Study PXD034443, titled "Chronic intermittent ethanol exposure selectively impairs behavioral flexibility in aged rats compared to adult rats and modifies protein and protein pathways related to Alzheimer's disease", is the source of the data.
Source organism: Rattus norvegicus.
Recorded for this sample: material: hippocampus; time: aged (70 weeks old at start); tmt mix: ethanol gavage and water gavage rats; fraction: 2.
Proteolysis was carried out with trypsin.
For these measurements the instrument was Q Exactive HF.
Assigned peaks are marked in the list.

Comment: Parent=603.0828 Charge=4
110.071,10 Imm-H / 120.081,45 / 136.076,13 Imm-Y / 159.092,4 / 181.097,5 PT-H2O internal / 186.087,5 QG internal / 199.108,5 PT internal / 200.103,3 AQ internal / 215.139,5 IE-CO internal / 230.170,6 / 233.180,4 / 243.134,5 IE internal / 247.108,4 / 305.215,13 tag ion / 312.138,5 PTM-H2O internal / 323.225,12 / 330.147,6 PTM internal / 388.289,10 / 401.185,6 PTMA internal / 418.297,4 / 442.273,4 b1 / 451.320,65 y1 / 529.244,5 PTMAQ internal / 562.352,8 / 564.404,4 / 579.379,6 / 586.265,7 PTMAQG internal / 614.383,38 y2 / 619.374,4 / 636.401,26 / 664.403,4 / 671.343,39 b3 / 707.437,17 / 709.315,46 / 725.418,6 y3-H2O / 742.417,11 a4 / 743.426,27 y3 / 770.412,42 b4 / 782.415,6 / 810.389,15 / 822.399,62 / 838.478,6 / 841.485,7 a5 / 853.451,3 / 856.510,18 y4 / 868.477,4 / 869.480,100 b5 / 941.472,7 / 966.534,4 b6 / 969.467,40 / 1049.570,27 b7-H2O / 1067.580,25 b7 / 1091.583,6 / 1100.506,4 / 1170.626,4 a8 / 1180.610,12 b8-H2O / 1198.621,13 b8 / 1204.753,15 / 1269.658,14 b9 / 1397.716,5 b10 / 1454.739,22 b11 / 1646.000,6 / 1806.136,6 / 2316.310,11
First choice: (+304.21)-HNDVVPTMAQGVIEYK(+304.21)
Match confidence: 0.55
Other possibilities: (+304.21)-HNDVVPTMAQGVLEYK(+304.21), probability 0.40
Observed mass: 2408.302 Da